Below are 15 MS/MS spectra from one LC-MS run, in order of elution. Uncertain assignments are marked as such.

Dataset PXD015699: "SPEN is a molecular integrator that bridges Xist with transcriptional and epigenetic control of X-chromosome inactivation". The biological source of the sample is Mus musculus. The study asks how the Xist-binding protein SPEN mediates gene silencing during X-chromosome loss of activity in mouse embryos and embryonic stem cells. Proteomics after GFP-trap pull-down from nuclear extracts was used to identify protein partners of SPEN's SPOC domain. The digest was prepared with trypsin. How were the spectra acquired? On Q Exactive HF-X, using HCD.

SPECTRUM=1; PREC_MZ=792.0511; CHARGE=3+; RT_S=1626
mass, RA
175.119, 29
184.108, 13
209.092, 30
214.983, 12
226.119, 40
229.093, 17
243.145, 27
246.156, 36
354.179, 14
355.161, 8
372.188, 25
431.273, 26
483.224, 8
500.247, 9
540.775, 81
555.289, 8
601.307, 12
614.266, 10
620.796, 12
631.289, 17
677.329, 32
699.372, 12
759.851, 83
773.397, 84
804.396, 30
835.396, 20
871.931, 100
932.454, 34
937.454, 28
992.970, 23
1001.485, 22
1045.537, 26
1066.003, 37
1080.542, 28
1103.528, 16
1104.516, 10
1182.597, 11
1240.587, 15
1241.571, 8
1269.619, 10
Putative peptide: NKEQMPQTFSHLQGSNDKQR via the M+1 peak
Probability: 0.99
Monoisotopic mass: 2372.1291 Da
Source protein: Methylcytosine dioxygenase TET2 (Tet2, Q4JK59)
Position in protein: 704-723
Observed mass: 2373.131 Da (M+1 peak)
Annotation: y(1) (175.119); y(3) (431.273); y(7) (804.396); y(8) (932.454); y(9) (1045.537); y(10) (1182.597); y(11) (1269.619); y(15) 2+ (871.931); y(16) 2+ (937.454); y(17) 2+ (1001.485); y(18) 2+ (1066.003); b(2) (243.145); b(3) (372.188); b(4) (500.247); b(5) (631.289); b(9) (1104.516); y(17)-NH3 2+ (992.970); b(2)-NH3 (226.119); b(3)-H2O (354.179); b(3)-NH3 (355.161); b(4)-NH3 (483.224); b(5)-NH3 (614.266)

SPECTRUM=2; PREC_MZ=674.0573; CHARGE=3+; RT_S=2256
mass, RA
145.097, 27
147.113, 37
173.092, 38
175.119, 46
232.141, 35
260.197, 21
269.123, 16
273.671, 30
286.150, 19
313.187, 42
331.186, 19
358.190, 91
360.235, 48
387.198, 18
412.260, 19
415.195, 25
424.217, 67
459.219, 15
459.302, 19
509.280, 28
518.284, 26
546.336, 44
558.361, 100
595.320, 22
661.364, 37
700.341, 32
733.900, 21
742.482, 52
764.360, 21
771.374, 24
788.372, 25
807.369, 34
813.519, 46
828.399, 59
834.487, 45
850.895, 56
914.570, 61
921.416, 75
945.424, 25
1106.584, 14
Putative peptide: ATPR[Methyl]PTPVNSATAALPSKVK
Probability: 0.35
Observed mass: 2019.150 Da
Annotation: y(1) (147.113); y(5) (558.361); y(7) (742.482); y(8) (813.519); y(9) (914.570); b(2) (173.092); b(8) (834.487); b(10) 2+ (518.284); b(10)-H2O 2+ (509.280); b(12)-H2O 2+ (595.320); a(2) (145.097); internal-PSK (313.187)

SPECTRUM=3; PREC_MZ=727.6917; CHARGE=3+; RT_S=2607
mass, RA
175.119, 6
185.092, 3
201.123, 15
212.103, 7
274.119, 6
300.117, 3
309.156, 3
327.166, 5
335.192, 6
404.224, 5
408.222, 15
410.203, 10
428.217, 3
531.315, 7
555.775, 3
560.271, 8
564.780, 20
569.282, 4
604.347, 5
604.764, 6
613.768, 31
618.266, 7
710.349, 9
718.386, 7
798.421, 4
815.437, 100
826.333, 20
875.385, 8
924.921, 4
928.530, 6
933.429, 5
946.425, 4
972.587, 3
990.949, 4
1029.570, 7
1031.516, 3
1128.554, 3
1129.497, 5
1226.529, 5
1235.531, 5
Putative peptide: KSTSSS[Phospho]PAPTQTLPNSITQR
Probability: 0.55
Alternative assignments: KSTSS[Phospho]SPAPTQTLPNSITQR - 0.15; KSTS[Phospho]SSPAPTQTLPNSITQR - 0.10; KS[Phospho]TSSSPAPTQTLPNSITQR - 0.05
Too few site-determining ions to place the modification firmly.
Source protein: Treacle protein (Tcof1, O08784)
Position in protein: 1123-1142
Observed mass: 2180.053 Da
Annotation (top candidate): y(1) (175.119); y(3) (404.224); y(5) (604.347); y(6) (718.386); y(7) (815.437); y(7) 2+ (408.222); y(8) (928.530); y(9) (1029.570); b(8) (826.333); y(7)-NH3 (798.421); b(6)-H3PO4 (560.271); b(12)-H2O (1235.531); b(12)-H2O 2+ (618.266); internal-SI (201.123); internal-PN (212.103); internal-PTQ-H2O (309.156); internal-PTQ (327.166); internal-PTQT (428.217)

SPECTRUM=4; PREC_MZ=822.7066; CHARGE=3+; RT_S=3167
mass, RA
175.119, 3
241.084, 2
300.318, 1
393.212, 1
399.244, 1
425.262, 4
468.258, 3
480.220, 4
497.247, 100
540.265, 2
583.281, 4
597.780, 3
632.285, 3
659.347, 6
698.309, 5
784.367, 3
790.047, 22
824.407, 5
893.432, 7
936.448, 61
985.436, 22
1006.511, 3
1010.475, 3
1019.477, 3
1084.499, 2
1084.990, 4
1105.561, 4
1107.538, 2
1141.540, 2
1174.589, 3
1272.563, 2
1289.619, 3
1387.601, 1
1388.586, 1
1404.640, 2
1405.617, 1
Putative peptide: RGAPDPRVDDDS[Phospho]LGEFPVSNSR
Probability: 0.90
Monoisotopic mass: 2465.0972 Da
Precursor mass error: +0.3 ppm
Source protein: Zinc finger protein ubi-d4 (Dpf2, Q61103)
Position in protein: 131-152
Observed mass: 2465.098 Da
Annotation: y(1) (175.119); y(6) (659.347); y(10) (1105.561); y(11) (1272.563); y(12) (1387.601); y(17) 2+ (985.436); b(5) (497.247); b(10) 2+ (540.265); b(11) 2+ (597.780); y(11)-H3PO4 (1174.589); y(12)-H3PO4 (1289.619); y(13)-H3PO4 (1404.640); y(17)-H3PO4 2+ (936.448); b(5)-NH3 (480.220); b(12)-H3PO4 2+ (632.285); parent-H3PO4 3+ (790.047); internal-DPRV (468.258); internal-PRVDD (583.281); internal-PRVDDD (698.309)

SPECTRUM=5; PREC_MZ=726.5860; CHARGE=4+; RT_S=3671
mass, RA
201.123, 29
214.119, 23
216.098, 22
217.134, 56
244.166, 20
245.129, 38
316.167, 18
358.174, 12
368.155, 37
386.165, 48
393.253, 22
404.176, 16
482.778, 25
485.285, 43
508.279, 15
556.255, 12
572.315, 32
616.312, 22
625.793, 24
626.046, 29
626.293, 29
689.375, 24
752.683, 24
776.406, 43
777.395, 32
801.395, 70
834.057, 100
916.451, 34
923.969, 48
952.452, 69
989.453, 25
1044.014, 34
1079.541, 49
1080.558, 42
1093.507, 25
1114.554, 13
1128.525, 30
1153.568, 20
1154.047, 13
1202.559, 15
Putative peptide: TGTGSPFAGNS[Phospho]PAREGEQDAGSLKDVFK
Probability: 0.85
Monoisotopic mass: 2902.3134 Da
Precursor mass error: +0.5 ppm
Source protein: Zinc finger CCCH domain-containing protein 4 (Zc3h4, Q6ZPZ3)
Position in protein: 1266-1293
Observed mass: 2902.315 Da
Annotation: y(3) (393.253); y(4) (508.279); y(9) 2+ (482.778); y(17) 2+ (923.969); y(17) 3+ (616.312); y(21) 2+ (1128.525); y(21) 3+ (752.683); y(23) 3+ (834.057); b(5) (404.176); y(20)-H3PO4 2+ (1044.014); y(21)-H3PO4 2+ (1079.541); b(5)-H2O (386.165); internal-GTG (216.098); internal-PFA (316.167)

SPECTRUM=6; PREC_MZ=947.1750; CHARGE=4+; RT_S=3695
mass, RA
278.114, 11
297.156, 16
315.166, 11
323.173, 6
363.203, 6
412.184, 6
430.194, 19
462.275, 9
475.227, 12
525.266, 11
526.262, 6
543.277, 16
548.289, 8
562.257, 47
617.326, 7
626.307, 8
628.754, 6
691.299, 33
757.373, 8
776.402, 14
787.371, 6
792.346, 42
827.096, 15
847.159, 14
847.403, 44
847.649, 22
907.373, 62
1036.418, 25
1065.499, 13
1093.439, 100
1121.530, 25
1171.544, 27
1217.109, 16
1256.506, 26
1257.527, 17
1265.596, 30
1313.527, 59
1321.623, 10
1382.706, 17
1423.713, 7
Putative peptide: NTVDIVDKPENS[Phospho]PQRNELETLGYGEDTESNDAR
Probability: 0.80
Observed mass: 3784.671 Da
Annotation: y(4) (475.227); y(5) (562.257); y(6) (691.299); y(7) (792.346); y(8) (907.373); y(9) (1036.418); y(10) (1093.439); y(11) (1256.506); y(11) 2+ (628.754); y(12) (1313.527); b(3) (315.166); b(4) (430.194); b(5) (543.277); b(7) (757.373); b(18) 2+ (1065.499); b(20) 3+ (787.371); b(22) 2+ (1265.596); b(3)-H2O (297.156); b(4)-H2O (412.184); b(5)-H2O (525.266); b(20)-H2O 2+ (1171.544); internal-GYG (278.114)

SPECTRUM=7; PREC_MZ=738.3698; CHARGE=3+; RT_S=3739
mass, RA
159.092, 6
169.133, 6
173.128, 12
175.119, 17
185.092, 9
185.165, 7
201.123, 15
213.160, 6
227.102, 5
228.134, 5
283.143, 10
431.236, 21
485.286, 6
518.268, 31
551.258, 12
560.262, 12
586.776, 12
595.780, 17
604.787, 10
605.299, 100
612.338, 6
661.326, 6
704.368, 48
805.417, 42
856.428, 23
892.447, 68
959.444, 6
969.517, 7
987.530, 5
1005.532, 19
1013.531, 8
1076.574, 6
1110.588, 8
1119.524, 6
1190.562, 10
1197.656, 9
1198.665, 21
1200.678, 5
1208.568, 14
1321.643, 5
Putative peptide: SGS[Phospho]PGRVLTTTALSTVSSGAQR
Probability: 0.65
Alternative assignments: S[Phospho]GSPGRVLTTTALSTVSSGAQR - 0.10; SGSPGRVLT[Phospho]TTALSTVSSGAQR - 0.10
Too few site-determining ions to place the modification firmly.
Source protein: CLIP-associating protein 2 (Clasp2, Q8BRT1)
Position in protein: 467-488
Observed mass: 2212.088 Da
Annotation (top candidate): y(1) (175.119); y(4) (431.236); y(5) (518.268); y(6) (605.299); y(7) (704.368); y(8) (805.417); y(9) (892.447); y(10) (1005.532); y(11) (1076.574); b(12) (1208.568); b(12) 2+ (604.787); b(13) (1321.643); b(13) 2+ (661.326); y(10)-H2O (987.530); b(11)-H2O (1119.524); b(11)-H2O 2+ (560.262); b(12)-H3PO4 (1110.588); b(12)-H2O (1190.562); b(12)-H2O 2+ (595.780); b(13)-H3PO4 2+ (612.338); internal-LS-CO (173.128); internal-VL-CO (185.165); internal-LS (201.123); internal-VL (213.160)

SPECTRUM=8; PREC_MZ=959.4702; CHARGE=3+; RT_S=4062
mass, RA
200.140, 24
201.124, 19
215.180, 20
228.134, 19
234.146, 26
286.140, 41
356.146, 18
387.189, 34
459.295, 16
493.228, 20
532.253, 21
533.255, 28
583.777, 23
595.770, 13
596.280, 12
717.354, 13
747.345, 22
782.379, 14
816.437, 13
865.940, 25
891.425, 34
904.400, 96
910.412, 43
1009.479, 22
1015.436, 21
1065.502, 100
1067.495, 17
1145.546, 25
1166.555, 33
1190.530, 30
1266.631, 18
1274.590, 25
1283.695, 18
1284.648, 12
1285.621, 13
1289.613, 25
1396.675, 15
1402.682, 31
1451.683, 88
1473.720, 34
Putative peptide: YLLDRDDPSDVLAKELQPQADSGDSK via the M+1 peak
Probability: 0.90
Monoisotopic mass: 2874.3883 Da
Source protein: Nuclear receptor coactivator 3 (Ncoa3, O09000)
Position in protein: 732-757
Observed mass: 2875.389 Da (M+1 peak)
Annotation: y(2) (234.146); y(5) (493.228); y(9) (904.400); y(11) (1145.546); y(12) (1274.590); b(7) (891.425); b(10) (1190.530); b(10) 2+ (595.770); b(11) (1289.613); b(12) (1402.682); b(13) (1473.720); b(15) 2+ (865.940); y(10)-NH3 (1015.436)

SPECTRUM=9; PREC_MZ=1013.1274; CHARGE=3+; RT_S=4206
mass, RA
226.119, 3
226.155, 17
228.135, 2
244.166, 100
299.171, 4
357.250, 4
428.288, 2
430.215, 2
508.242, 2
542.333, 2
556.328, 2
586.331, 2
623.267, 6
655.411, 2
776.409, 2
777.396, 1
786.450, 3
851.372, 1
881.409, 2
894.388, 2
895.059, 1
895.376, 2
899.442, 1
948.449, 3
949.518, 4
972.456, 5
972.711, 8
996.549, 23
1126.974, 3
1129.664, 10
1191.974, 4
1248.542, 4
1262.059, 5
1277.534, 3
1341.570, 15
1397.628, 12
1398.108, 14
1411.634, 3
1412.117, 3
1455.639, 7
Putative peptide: KSYEDCTSGIM[Oxidation]ED[Dehydrated]SAIKCEYMLNAIPK
Probability: 0.05
Alternative assignments: KSYEDCTSGIM[Oxidation]E[Dehydrated]DSAIKCEYMLNAIPK - 0.05; KSYEDCTSGIM[Oxidation]EDSAIKCE[Dehydrated]YMLNAIPK - 0.05; KSYEDCTSGIM[Oxidation]EDS[Dehydrated]AIKCEYMLNAIPK - 0.05
Too few site-determining ions to place the modification firmly.
Observed mass: 3036.360 Da
Annotation (top candidate): y(2) (244.166); y(3) (357.250); y(4) (428.288); y(5) (542.333); y(6) (655.411); y(7) (786.450); y(8) (949.518); y(25) 2+ (1411.634); b(4) (508.242); b(5) (623.267); b(21) 2+ (1191.974); b(22) 2+ (1248.542); b(25) 2+ (1397.628); y(2)-H2O (226.155); internal-LN (228.135); internal-LNA (299.171); internal-MLNA (430.215)

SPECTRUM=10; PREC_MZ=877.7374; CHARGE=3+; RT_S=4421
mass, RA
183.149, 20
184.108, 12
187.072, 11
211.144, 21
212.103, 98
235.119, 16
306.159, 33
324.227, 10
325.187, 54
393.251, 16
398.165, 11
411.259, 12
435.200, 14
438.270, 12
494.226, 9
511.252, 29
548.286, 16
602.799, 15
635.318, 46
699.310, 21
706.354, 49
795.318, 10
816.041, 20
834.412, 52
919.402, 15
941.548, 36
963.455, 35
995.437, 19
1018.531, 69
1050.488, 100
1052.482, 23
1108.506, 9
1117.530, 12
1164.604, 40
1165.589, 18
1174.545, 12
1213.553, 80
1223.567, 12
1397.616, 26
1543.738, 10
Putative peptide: DAPNLICTPHTAW[Oxidation]YS[Dehydrated]EQASLEMR
Probability: 0.40
Observed mass: 2630.190 Da
Annotation: y(2) (306.159); y(3) (435.200); y(4) (548.286); y(5) (635.318); y(6) (706.354); y(7) (834.412); y(8) (963.455); y(11) (1397.616); y(11) 2+ (699.310); y(19) 2+ (1117.530); y(20) 2+ (1174.545); b(2) (187.072); b(4) (398.165); b(5) (511.252); y(17)-H2O 2+ (995.437); y(19)-H2O 2+ (1108.506); b(5)-NH3 (494.226); internal-PNL (325.187); internal-PNLI (438.270)

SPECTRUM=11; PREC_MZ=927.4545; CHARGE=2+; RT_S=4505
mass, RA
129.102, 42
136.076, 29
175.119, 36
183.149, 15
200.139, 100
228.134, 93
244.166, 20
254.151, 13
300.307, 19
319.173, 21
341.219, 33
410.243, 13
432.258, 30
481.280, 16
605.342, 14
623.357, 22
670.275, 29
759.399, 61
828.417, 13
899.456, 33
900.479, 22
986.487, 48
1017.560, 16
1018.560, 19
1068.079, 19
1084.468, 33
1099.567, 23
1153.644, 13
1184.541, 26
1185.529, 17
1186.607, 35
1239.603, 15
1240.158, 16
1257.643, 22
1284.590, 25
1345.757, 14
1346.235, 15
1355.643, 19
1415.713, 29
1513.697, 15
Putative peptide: NIISAASLSAS[Phospho]PTELGSR
Probability: 0.99
Monoisotopic mass: 1852.8932 Da
Precursor mass error: +0.7 ppm
Source protein: Protein PRRC2B (Prrc2b, Q7TPM1)
Position in protein: 216-233
Observed mass: 1852.894 Da
Annotation: y(1) (175.119); y(3) (319.173); y(4) (432.258); y(7) (759.399); y(10) (1084.468); y(12) (1284.590); y(15) (1513.697); b(2) (228.134); b(3) (341.219); y(8)-H3PO4 (828.417); y(9)-H3PO4 (899.456); y(10)-H3PO4 (986.487); y(11)-H3PO4 (1099.567); y(12)-H3PO4 (1186.607); y(13)-H3PO4 (1257.643); y(15)-H3PO4 (1415.713); b(4)-H2O (410.243); b(5)-H2O (481.280); a(2) (200.139)

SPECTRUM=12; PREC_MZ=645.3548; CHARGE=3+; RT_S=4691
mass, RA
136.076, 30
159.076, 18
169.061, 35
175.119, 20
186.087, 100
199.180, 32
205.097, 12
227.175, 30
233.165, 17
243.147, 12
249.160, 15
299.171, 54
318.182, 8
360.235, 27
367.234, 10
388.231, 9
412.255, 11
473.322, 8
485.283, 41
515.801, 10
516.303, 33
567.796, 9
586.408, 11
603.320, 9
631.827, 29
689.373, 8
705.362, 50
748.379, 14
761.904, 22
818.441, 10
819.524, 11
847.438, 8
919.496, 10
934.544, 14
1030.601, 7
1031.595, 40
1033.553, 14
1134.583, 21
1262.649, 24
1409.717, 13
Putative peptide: GQLLIFGATNW[Dioxidation]DLIGRK
Probability: 0.90
Monoisotopic mass: 1933.0421 Da
Precursor mass error: +0.2 ppm
Source protein: Protein RCC2 (Rcc2, Q8BK67)
Position in protein: 102-118
Observed mass: 1933.043 Da
Annotation: y(3) (360.235); y(4) (473.322); y(5) (586.408); y(7) (919.496); y(9) (1134.583); y(9) 2+ (567.796); y(10) 2+ (603.320); y(11) (1262.649); y(11) 2+ (631.827); y(12) (1409.717); y(12) 2+ (705.362); y(13) 2+ (761.904); y(14) 2+ (818.441); b(2) (186.087); b(3) (299.171); b(4) (412.255); b(2)-NH3 (169.061); internal-LL-CO (199.180); internal-FG (205.097); internal-LL (227.175); internal-IFG (318.182)

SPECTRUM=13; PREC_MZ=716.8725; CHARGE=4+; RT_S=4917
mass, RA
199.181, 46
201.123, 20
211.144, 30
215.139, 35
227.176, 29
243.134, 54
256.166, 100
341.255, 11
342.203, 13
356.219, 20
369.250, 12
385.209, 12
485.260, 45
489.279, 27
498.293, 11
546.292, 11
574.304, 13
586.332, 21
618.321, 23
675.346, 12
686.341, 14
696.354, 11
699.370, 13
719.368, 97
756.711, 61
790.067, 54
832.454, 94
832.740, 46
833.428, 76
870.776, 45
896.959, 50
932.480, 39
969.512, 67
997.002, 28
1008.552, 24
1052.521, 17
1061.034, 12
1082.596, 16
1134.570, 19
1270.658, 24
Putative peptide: AALLEVFQEAHAQSVGMLHLTESINR
Probability: 0.75
Observed mass: 2863.461 Da
Annotation: y(4) (489.279); y(5) (618.321); y(6) (719.368); y(7) (832.454); y(8) (969.512); y(8) 2+ (485.260); y(9) (1082.596); y(11) (1270.658); y(16) 2+ (896.959); y(17) 2+ (932.480); y(18) 2+ (997.002); y(19) 2+ (1061.034); y(20) 2+ (1134.570); y(20) 3+ (756.711); b(3) (256.166); b(4) (369.250); b(5) (498.293); y(19)-NH3 2+ (1052.521); b(13)-NH3 2+ (696.354); a(4) (341.255); internal-LL-CO (199.181); internal-SI (201.123); internal-LT (215.139); internal-LL (227.176); internal-LE (243.134); internal-LEV (342.203); internal-LLE (356.219)

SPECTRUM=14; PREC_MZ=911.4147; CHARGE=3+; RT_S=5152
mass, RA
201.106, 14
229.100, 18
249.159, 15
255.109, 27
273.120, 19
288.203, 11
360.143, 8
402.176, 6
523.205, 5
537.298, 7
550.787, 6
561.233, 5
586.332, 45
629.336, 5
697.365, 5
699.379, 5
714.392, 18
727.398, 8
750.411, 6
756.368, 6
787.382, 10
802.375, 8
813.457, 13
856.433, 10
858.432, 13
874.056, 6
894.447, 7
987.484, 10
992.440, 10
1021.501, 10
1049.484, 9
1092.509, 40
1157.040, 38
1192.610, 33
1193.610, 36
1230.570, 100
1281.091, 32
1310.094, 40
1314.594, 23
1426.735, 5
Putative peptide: NGTFECNLEAGTRLPMM[Oxidation]YIS[Dehydrated]DCLR
Probability: 0.10
Alternative assignments: NGTFECNLEAGTRLPM[Oxidation]MYISD[Dehydrated]CLR - 0.10; NGTFECNLEAGTRLPM[Oxidation]MYIS[Dehydrated]DCLR - 0.10; NGTFECNLE[Dehydrated]AGTRLPM[Oxidation]MYISDCLR - 0.05
Too few site-determining ions to place the modification firmly.
Observed mass: 2731.222 Da
Annotation (top candidate): y(2) (288.203); y(19) 2+ (1092.509); y(20) 2+ (1157.040); y(21) 2+ (1230.570); y(22) 2+ (1281.091); b(3) (273.120); b(15) 2+ (802.375); b(3)-H2O (255.109); b(4)-H2O (402.176); internal-PM-CO (201.106); internal-PM (229.100)

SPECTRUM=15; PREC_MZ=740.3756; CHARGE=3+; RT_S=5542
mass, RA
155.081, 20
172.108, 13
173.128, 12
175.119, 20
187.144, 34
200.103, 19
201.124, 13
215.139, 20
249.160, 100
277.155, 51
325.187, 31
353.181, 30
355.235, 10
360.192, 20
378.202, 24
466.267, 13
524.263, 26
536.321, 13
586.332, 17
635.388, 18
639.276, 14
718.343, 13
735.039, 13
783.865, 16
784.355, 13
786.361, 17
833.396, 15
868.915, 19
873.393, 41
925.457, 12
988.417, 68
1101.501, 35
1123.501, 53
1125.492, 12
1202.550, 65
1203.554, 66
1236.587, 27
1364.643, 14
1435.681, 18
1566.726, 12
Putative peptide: QAGLLAVMAQLGCYVP[Oxidation]AE[Dehydrated]KCR
Probability: 0.40
Observed mass: 2218.105 Da
Annotation: y(1) (175.119); y(10) (1123.501); y(11) (1236.587); y(12) (1364.643); y(13) (1435.681); y(13) 2+ (718.343); y(14) (1566.726); y(14) 2+ (783.865); y(15) 2+ (833.396); y(16) 2+ (868.915); y(17) 2+ (925.457); b(2) (200.103); b(4)-NH3 (353.181); b(5)-NH3 (466.267); b(6)-H2O (536.321); b(7)-H2O (635.388); a(2) (172.108); internal-AGLL (355.235)